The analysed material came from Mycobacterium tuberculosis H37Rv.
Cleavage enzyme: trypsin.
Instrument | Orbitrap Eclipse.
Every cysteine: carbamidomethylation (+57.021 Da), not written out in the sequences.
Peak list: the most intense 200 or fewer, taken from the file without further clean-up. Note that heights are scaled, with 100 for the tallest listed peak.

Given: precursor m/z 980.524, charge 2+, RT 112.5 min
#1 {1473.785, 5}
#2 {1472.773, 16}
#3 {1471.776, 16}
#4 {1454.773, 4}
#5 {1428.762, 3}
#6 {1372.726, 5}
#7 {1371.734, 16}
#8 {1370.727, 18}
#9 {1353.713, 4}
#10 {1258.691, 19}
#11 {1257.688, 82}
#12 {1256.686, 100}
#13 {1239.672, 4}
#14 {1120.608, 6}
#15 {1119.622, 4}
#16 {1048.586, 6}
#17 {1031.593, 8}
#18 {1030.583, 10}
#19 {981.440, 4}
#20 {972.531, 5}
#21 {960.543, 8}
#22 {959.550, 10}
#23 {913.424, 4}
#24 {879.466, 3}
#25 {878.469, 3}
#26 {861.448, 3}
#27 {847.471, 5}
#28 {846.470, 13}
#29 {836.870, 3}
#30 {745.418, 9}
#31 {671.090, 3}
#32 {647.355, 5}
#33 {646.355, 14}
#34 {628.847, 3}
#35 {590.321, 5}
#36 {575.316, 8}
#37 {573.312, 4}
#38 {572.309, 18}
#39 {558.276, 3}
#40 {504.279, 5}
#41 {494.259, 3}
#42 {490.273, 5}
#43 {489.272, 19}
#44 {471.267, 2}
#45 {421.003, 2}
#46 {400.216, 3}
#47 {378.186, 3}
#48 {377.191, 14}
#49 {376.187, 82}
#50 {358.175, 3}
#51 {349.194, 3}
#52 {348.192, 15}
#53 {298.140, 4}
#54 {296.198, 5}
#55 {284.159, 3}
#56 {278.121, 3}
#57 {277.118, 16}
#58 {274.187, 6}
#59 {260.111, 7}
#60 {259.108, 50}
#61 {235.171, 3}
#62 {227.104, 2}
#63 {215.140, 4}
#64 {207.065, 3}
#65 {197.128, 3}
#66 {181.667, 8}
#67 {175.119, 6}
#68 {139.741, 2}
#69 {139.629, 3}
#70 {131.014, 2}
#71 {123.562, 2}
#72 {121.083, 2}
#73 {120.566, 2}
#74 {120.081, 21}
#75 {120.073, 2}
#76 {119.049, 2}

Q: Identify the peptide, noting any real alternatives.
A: (+42.01)-SFVITNPEALTVAATEVR 0.99

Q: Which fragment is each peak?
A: 120.081 F immonium, 121.083 F immonium iso1, 175.119 y1, 197.128 int(IT-H2O), 215.140 int(IT), 227.104 int(PE), 259.108 b2-H2O, 260.111 b2-H2O iso1, 274.187 y2, 277.118 b2, 278.121 b2 iso1, 298.140 int(PEA), 348.192 a3, 349.194 a3 iso1, 358.175 b3-H2O, 376.187 b3, 377.191 b3 iso1, 489.272 b4, 490.273 b4 iso1, 504.279 y4, 572.309 b5-H2O, 573.312 b5-H2O iso1, 575.316 y5, 590.321 b5, 628.847 y12++, 646.355 y6, 647.355 y6 iso1, 745.418 y7, 846.470 y8, 847.471 y8 iso1, 913.424 b8-NH3, 959.550 y9, 1030.583 y10, 1031.593 y10 iso1, 1256.686 y12, 1257.688 y12 iso1, 1258.691 y12 iso2, 1353.713 y13-NH3, 1370.727 y13, 1371.734 y13 iso1, 1372.726 y13 iso2, 1471.776 y14, 1472.773 y14 iso1, 1473.785 y14 iso2
Looks chimeric with: TGAVALGSAIAGIGYAALVER [z=2] - 400.216 b5, 878.469 y8, 1048.586 y10, 1119.622 y11